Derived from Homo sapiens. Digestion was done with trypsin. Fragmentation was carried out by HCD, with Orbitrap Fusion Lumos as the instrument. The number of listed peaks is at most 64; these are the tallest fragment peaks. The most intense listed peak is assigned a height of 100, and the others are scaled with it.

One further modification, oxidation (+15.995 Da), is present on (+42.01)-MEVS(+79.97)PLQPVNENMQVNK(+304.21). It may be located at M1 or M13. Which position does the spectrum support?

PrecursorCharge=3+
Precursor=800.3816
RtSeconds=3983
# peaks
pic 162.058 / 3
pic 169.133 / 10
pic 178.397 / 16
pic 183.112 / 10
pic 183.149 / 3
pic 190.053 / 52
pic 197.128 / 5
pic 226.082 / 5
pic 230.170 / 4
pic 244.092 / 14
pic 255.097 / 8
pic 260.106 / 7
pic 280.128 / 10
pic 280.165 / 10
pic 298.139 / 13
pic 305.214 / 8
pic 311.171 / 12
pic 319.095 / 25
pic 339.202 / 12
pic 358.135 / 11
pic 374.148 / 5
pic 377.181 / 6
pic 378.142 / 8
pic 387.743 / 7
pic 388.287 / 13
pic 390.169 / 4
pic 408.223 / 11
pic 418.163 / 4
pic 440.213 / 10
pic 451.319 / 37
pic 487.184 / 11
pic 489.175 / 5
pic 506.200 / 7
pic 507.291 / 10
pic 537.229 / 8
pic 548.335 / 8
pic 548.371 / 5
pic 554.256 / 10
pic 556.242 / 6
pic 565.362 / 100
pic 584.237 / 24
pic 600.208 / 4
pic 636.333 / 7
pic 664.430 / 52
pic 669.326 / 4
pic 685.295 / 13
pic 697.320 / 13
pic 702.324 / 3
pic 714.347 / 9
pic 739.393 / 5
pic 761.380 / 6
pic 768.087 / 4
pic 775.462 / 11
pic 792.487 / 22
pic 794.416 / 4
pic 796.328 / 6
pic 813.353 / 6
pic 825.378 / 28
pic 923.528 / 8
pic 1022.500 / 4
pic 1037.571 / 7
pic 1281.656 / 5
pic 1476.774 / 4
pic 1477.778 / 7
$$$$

The ions b1 at 190.053, b2 at 319.095 and y5 at 923.528 fit M1 and not M13. Assigned site M1: (+42.01)-M(+15.99)EVS(+79.97)PLQPVNENMQVNK(+304.21).

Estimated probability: 99%
Marked peaks: 162.058 -> a1, 169.133 -> int. PV-CO, 190.053 -> b1, 197.128 -> int. PV, 226.082 -> int. NE-H2O, 244.092 -> int. NE, 255.097 -> b2-CH4SO, 260.106 -> int. MQ, 305.214 -> tag ion, 311.171 -> int. PVN, 319.095 -> b2, 339.202 -> int. PLQ, 358.135 -> int. NEN, 374.148 -> int. NMQ, 378.142 -> int. S(+79.97)PL, 390.169 -> a3, 418.163 -> b3, 440.213 -> int. PVNE, 451.319 -> y1, 487.184 -> b4-H3PO4, 489.175 -> int. NENM, 506.200 -> int. S(+79.97)PLQ, 548.335 -> y2-NH3, 554.256 -> int. PVNEN, 565.362 -> y2, 584.237 -> b5-H3PO4, 664.430 -> y3, 685.295 -> int. PVNENM, 697.320 -> b6-H3PO4, 775.462 -> y4-NH3, 792.487 -> y4, 825.378 -> b7-H3PO4, 923.528 -> y5, 1037.571 -> y6, 1476.774 -> y10